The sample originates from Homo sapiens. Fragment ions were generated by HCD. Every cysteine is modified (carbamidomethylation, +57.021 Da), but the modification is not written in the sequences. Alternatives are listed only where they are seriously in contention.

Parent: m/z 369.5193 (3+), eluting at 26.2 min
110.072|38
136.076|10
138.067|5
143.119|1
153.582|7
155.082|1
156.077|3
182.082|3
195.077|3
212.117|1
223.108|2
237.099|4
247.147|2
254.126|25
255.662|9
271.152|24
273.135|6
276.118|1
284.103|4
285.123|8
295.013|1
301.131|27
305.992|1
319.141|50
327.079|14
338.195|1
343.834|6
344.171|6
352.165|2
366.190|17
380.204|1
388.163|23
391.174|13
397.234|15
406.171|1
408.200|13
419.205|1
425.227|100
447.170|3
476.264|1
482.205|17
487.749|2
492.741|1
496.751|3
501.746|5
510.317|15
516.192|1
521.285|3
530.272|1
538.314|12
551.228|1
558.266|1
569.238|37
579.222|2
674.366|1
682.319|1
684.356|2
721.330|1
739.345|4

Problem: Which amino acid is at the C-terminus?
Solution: Y, tyrosine.

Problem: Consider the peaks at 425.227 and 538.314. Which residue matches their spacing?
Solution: Gap: 113.087 | Match: leucine or isoleucine (L/I) | Residue mass: 113.084

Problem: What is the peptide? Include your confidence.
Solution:
1. NRPGLSYHY - almost certain

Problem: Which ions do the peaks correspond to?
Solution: 182.082 is y1 | 319.141 is y2 | 482.205 is y3 | 569.238 is y4 | 285.123 is y4²⁺ | 682.319 is y5 | 739.345 is y6 | 496.751 is y8²⁺ | 271.152 is b2 | 425.227 is b4 | 538.314 is b5 | 301.131 is y2-H2O | 551.228 is y4-H2O | 276.118 is y4-H2O²⁺ | 721.330 is y6-H2O | 487.749 is y8-H2O²⁺ | 254.126 is b2-NH3 | 408.200 is b4-NH3 | 521.285 is b5-NH3 | 397.234 is a4 | 510.317 is a5 | 155.082 is int PG | 388.163 is int SYH | 110.072 is imm. H | 136.076 is imm. Y

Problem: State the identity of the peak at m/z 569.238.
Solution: It is y4 at m/z 569.238: the last 4 residues (SYHY), charge 1+.

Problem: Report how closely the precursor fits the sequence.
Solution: A theoretical m/z of 369.5174 puts the error at +5.0 ppm.

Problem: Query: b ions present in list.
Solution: b2, b4 and b5.